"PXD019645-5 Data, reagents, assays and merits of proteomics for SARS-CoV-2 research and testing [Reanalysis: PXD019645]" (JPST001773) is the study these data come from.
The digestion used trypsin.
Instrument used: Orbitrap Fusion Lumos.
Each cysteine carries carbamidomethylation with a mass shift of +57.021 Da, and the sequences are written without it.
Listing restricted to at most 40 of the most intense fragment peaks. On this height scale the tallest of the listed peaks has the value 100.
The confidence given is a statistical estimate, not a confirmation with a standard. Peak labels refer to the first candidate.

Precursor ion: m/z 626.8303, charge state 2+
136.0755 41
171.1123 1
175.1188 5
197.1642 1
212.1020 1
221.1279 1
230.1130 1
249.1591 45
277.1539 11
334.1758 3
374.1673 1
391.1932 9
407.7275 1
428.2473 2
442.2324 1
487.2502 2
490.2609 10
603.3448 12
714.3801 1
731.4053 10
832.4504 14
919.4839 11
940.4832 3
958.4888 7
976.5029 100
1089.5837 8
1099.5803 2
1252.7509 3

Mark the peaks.
175.1188: y1; 391.1932: y3; 490.2609: y4; 603.3448: y5; 731.4053: y6; 832.4504: y7; 919.4839: y8; 976.5029: y9; 1089.5837: y10; 277.1539: b2; 334.1758: b3; 374.1673: y3-NH3; 714.3801: y6-NH3; 407.7275: y7-H2O^2+; 958.4888: y9-H2O; 249.1591: a2; 171.1123: internal-LG; 212.1020: internal-TQ-H2O; 230.1130: internal-TQ; 428.2473: internal-QLVS; 136.0755: imm Y

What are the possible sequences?
YLGSTQLVSER (99%)

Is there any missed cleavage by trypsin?
No site was missed.

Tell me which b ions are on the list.
b2 and b3.

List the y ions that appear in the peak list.
y1, y3, y4, y5, y6, y7, y8, y9 and y10.